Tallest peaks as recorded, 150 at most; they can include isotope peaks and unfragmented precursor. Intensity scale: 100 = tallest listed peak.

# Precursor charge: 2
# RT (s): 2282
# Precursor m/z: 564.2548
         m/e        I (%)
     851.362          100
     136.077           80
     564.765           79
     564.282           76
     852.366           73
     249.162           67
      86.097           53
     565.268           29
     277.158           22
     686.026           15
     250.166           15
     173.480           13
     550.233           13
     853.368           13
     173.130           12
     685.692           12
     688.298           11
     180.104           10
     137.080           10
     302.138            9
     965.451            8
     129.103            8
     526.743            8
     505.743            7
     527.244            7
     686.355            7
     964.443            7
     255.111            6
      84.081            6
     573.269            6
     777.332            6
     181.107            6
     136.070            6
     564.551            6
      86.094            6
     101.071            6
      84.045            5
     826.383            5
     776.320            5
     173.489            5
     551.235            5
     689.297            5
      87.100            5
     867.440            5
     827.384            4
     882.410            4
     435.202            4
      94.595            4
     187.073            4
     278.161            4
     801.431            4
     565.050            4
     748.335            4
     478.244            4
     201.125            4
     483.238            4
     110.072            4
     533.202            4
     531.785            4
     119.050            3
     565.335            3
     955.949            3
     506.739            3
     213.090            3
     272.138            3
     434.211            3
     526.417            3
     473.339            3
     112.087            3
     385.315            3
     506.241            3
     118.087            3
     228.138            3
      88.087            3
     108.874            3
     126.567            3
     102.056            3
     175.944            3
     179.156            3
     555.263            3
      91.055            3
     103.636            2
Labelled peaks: 302.138 y3 | 573.269 y5 | 688.298 y6 | 851.362 y7 | 964.443 y8 | 277.158 b2 | 826.383 b6 | 526.743 b8^2+ | 187.073 y2-H2O | 555.263 y5-H2O | 249.162 a2 | 213.090 int. DP | 272.138 int. DR | 435.202 int. YDR | 550.233 int. YDRD | 84.045 E-H2O immonium | 86.097 L/I immonium | 102.056 E immonium | 112.087 R-NH3 immonium | 136.077 Y immonium | 87.100 L/I immonium isotope | 137.080 Y immonium isotope | 250.166 a2 isotope | 278.161 b2 isotope | 527.244 b8^2+ isotope | 551.235 int. YDRD isotope | 689.297 y6 isotope | 827.384 b6 isotope | 852.366 y7 isotope | 853.368 y7 2nd isotope | 965.451 y8 isotope
Top candidate: YIYDRDPEG - 99%
Monoisotopic mass: 1126.4931 Da
Precursor mass error: +1.7 ppm
Matched intensity: 57%
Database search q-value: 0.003
Source protein: Cysteine-rich protein 2 (CRIP2, P52943)
Protein positions: 196-204
Taxon: Homo sapiens
Observed mass: 1126.495 Da

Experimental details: Source organism: Homo sapiens. Recorded for this sample: run type: fraction series; strain: SK-N-MC expressing HLA-A*02:01; material: cells; health: Ewing sarcoma; treatment: interferon gamma; dose: 100 IU/mL; time: 24 h; extract: HLA class I peptides (bb7.2 immunoprecipitation); fraction: 2. Data were acquired on peptides that had not been treated with a protease. Peptides were fragmented with HCD and the spectra were recorded on Orbitrap Fusion.